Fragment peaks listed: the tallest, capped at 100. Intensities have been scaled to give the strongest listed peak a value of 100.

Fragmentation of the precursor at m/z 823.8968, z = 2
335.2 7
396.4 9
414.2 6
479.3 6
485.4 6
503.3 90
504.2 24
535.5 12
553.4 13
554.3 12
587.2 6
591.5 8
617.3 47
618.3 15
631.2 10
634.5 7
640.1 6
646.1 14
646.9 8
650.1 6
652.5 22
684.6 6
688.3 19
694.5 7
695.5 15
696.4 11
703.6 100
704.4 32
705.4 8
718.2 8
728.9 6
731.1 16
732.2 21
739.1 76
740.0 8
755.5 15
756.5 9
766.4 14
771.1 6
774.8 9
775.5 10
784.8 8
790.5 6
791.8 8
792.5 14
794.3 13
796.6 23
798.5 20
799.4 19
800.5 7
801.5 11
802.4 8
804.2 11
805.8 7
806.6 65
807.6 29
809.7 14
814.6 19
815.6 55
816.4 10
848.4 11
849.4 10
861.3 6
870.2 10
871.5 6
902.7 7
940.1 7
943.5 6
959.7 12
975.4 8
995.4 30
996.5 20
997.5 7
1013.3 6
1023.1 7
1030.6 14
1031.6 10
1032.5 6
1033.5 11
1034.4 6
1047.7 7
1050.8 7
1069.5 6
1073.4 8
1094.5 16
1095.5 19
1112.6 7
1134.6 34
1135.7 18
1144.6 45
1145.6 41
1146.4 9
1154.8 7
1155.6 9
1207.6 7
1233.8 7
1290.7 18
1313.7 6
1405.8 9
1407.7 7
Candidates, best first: {"AVAPTLVM[Oxidation]C[Carbamidomethyl]ANPAC[Carbamidomethyl]R": "99%"}
Chemical formula: C67H115N21O21S3 | Calculated monoisotopic mass: 1645.7739 Da | Precursor mass error: +3.2 ppm | Explained intensity: 40% | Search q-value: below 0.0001 | Protein match: Large ribosomal subunit protein bL32 (rpmF, U1F7Q2) | Organism: Cutibacterium granulosum | Order taken from the database: A1-V2, P4-T5, P12-A13, C14-R15
Annotation:
y12++ 703.6
y4+ 503.3
y13++ 739.1
y5+ 617.3
b11+ 1144.6
b11+ M+1 1145.6
y8+ 995.4
y4+ M+1 504.2
b7+ 652.5
y8+ M+1 996.5
y6+ 688.3
y9+ 1094.5
y5+ M+1 618.3
b10+ 1030.6
b6+ 553.4
y7+ 848.4
b10+ M+1 1031.6
y12+ 1405.8
y2+ 335.2
y10+ 1207.6
b7-H2O+ 634.5

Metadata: The sample was prepared from Cutibacterium granulosum DSM 20700. Proteolysis: trypsin. The measurements used Orbitrap Fusion Lumos as the mass spectrometer and CID for fragmentation. Fragments were measured at unit resolution, so match them within 0.5 m/z.